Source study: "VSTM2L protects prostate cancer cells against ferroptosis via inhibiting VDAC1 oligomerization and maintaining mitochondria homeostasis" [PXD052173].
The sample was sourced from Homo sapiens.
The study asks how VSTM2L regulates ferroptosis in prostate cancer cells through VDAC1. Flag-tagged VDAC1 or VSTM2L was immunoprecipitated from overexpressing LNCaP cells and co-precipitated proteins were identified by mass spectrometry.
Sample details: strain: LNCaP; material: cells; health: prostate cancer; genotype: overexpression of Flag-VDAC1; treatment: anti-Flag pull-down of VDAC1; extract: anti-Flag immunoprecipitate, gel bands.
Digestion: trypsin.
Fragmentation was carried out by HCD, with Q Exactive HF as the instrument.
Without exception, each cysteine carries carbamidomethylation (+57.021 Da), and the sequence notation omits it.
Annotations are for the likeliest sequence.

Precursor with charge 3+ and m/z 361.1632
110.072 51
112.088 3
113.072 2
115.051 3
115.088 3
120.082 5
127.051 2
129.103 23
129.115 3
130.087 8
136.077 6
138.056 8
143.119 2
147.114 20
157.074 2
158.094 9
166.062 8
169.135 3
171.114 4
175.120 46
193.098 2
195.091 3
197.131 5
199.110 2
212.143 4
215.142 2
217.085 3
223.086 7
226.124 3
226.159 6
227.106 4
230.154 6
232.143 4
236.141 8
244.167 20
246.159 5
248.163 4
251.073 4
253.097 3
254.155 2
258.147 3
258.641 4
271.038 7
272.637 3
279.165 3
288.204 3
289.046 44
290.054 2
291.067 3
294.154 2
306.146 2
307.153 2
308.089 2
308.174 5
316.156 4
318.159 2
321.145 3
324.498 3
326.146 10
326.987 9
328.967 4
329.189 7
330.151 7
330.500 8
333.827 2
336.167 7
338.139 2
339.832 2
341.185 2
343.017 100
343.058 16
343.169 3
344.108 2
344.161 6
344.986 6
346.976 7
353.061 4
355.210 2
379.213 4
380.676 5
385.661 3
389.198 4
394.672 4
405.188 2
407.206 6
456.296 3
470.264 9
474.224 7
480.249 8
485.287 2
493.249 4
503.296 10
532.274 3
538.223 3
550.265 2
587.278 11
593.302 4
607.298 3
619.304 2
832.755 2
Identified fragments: 147.114 -> y1 +K, 294.154 -> y2 +M(+15.99), 538.223 -> y4 +DE, 338.139 -> y5^2 +H, 306.146 -> y8^3 +GLA, 166.062 -> b1 +(+27.99)-H, 223.086 -> b2 +G, 336.167 -> b3 +L, 407.206 -> b4 +A, 272.637 -> b5^2 +H, 330.151 -> b6^2 +D, 394.672 -> b7^2 +E, 129.103 -> y1-18, 130.087 -> y1-17, 230.154 -> y2-64, 405.188 -> y3-18, 474.224 -> y4-64, 318.159 -> b3-18, 389.198 -> b4-18, 321.145 -> b6-18^2, 385.661 -> b7-18^2, 195.091 -> a2, 308.174 -> a3, 379.213 -> a4, 339.832 -> precursor-64^3, 110.072 -> Imm-H
Assignment: (+27.99)-HGLAHDEM(+15.99)K [75%]
Measured neutral mass: 1080.468 Da